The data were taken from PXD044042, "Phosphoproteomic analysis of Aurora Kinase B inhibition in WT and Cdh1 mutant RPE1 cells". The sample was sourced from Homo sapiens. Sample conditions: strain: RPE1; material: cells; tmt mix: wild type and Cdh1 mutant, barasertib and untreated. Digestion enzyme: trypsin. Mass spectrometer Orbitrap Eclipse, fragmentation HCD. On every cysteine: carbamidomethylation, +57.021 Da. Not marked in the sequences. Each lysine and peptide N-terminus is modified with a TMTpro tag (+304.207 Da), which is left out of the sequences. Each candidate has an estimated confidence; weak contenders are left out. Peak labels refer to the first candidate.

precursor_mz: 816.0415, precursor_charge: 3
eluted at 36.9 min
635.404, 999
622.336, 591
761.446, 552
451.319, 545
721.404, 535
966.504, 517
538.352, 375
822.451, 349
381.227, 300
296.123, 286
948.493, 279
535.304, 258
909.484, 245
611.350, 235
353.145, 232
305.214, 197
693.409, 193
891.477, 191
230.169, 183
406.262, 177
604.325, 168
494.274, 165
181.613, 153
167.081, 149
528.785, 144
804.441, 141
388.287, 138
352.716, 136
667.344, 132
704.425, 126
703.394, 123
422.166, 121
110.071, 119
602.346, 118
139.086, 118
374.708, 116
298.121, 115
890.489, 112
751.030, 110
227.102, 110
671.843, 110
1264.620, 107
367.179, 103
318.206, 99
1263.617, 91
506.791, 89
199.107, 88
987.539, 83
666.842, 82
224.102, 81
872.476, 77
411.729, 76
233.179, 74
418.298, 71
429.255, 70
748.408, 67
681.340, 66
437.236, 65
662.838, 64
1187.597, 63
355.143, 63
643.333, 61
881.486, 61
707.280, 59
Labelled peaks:
internal PE-CO	199.107
internal PE	227.102
tag ion	305.214
y3^2	318.206
y4-H3PO4^2	352.716
y5-H3PO4^2	381.227
b1	406.262
y1	451.319
y7-H3PO4^2	494.274
b2	535.304
y2	538.352
b3-H2O	604.325
b3	622.336
y3	635.404
a4	693.409
b4-H2O	703.394
y4-H3PO4	704.425
b4	721.404
y5-H3PO4	761.446
b5-H2O	804.441
b5	822.451
a6	881.486
y6-H3PO4	890.489
b6-H2O	891.477
b6	909.484
b7-H2O	948.493
b7	966.504
y7-H3PO4	987.539
b10-H3PO4	1263.617
b10-H3PO4 13C	1264.620
Best candidate: TESVTSGPMS(ph)PEGS(ph)PSK
Probability: 0.99
Error: -0.3 ppm
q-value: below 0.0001
Protein's organism: Homo sapiens
Stretches of unproven order: P8-S14